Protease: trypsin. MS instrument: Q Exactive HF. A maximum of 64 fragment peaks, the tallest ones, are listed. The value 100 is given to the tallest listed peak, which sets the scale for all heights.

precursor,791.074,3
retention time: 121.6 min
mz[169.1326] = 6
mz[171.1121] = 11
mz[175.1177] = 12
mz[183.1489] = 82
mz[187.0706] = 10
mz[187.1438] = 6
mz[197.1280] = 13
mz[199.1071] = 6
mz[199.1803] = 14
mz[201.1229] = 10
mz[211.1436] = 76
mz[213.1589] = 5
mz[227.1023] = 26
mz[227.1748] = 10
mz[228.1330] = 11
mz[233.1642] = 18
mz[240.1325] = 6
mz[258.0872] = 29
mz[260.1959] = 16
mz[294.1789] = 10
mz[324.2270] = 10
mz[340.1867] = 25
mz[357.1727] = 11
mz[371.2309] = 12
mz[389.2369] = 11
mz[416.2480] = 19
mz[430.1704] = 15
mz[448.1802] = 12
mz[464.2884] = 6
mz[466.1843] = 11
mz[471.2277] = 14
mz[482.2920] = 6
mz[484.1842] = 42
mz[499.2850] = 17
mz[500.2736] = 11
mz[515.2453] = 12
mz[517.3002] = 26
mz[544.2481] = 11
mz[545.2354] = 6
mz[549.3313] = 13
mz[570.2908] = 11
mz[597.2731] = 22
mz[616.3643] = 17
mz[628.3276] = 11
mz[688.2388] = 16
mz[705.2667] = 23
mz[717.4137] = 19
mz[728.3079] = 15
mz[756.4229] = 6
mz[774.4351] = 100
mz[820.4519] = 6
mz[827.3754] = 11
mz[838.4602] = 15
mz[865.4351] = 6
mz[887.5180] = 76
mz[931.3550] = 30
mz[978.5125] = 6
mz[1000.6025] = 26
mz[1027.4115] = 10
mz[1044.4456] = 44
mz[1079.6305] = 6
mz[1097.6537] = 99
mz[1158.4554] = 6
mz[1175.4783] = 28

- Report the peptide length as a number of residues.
  The peptide is 21 residues long.

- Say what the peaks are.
  * 260.1959 = y2
* 389.2369 = y3
* 517.3002 = y4
* 616.3643 = y5
* 717.4137 = y6
* 774.4351 = y7
* 887.5180 = y8
* 1000.6025 = y9
* 1097.6537 = y10
* 549.3313 = y10^2
* 187.0706 = b2
* 448.1802 = b4
* 545.2354 = b5
* 705.2667 = b6
* 931.3550 = b8
* 1044.4456 = b9
* 1175.4783 = b10
* 371.2309 = y3-H2O
* 499.2850 = y4-H2O
* 500.2736 = y4-NH3
* 756.4229 = y7-H2O
* 1079.6305 = y10-H2O
* 430.1704 = b4-H2O
* 688.2388 = b6-NH3
* 1027.4115 = b9-NH3
* 1158.4554 = b10-NH3
* 169.1326 = VP-CO internal
* 171.1121 = IG internal
* 183.1489 = PL-CO internal
* 197.1280 = VP internal
* 199.1071 = PE-CO internal
* 199.1803 = LI-CO internal
* 201.1229 = TV internal
* 211.1436 = PL internal
* 227.1023 = PE internal
* 227.1748 = LI internal
* 228.1330 = VQ internal
* 324.2270 = PLI internal
* 340.1867 = PEI internal
* 471.2277 = PEIM internal
* 484.1842 = PC[Carbamidomethyl]PE internal
* 570.2908 = PEIMV internal
* 597.2731 = PC[Carbamidomethyl]PEI internal
* 728.3079 = PC[Carbamidomethyl]PEIM internal

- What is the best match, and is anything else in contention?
  1. EGFNPC[Carbamidomethyl]PEIMVPLIGTVQELK	very high

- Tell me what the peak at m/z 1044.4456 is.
  m/z 1044.4456 is due to b9, that is, the first 9 residues (EGFNPCPEI), charge 1+.

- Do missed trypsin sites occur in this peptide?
  Zero missed sites.